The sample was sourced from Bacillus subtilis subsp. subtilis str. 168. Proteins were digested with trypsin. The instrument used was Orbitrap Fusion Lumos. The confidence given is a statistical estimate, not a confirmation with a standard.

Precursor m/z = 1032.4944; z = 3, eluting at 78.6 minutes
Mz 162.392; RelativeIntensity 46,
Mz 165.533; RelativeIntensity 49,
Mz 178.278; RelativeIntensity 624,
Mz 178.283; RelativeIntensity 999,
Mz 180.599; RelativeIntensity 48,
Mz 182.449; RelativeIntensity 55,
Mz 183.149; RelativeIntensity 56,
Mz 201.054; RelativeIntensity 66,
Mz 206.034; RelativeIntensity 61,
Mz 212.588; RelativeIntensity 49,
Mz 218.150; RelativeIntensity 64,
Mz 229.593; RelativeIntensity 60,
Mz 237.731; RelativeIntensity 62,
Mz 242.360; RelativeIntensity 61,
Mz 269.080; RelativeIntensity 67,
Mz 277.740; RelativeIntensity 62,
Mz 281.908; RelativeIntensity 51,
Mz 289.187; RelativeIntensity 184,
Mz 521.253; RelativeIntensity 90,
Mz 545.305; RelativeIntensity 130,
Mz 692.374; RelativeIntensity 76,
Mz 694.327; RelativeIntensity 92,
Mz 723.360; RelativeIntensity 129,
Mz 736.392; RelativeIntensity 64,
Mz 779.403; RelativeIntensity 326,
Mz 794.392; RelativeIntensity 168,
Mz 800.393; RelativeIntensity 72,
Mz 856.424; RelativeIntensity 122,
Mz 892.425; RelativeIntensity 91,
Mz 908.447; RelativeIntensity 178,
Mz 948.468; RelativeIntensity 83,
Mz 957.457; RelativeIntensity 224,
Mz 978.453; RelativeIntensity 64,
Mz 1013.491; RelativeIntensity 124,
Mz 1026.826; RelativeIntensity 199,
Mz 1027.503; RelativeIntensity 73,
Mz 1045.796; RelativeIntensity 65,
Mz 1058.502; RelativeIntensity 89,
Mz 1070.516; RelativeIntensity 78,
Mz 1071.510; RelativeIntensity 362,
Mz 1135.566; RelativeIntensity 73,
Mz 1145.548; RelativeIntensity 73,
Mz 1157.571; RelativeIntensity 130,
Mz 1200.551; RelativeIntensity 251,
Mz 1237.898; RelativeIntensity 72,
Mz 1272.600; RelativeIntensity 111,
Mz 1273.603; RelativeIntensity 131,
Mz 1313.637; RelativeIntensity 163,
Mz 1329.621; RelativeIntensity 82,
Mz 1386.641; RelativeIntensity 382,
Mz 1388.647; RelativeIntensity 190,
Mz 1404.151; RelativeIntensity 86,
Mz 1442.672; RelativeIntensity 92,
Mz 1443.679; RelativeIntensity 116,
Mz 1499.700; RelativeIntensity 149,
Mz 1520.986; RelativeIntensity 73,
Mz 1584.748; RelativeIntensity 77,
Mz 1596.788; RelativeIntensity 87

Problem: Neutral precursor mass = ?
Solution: Multiplying (m/z − 1.00728) by 3 gives a neutral mass of 3094.461 Da.

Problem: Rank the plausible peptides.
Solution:
1. RFNASFAYTVDGGPLGELEYESFNAAAAK: high, 99%

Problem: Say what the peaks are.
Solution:
y2	218.150
y3	289.187
y6	545.305
y7	692.374
y8	779.403
y9	908.447
y10	1071.510
y11	1200.551
y12	1313.637
y13	1442.672
y14	1499.700
b6	723.360
b7	794.392
b8	957.457
b9	1058.502
b10	1157.571
b11	1272.600
b12	1329.621
b13	1386.641
b15	1596.788
b18(2+)	948.468
b26(2+)	1404.151
prec-NH3(3+)	1026.826
b11 13C	1273.603
y13 13C	1443.679

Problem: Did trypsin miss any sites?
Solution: 1, on the C-terminal side of R1.

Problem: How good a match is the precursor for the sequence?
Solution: -1.9 ppm, based on a calculated m/z of 1032.4964.

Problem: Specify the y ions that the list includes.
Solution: y2, y3, y6, y7, y8, y9, y10, y11, y12, y13 and y14.

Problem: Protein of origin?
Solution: Peptidase T (pepT, P55179), residues 189 to 217.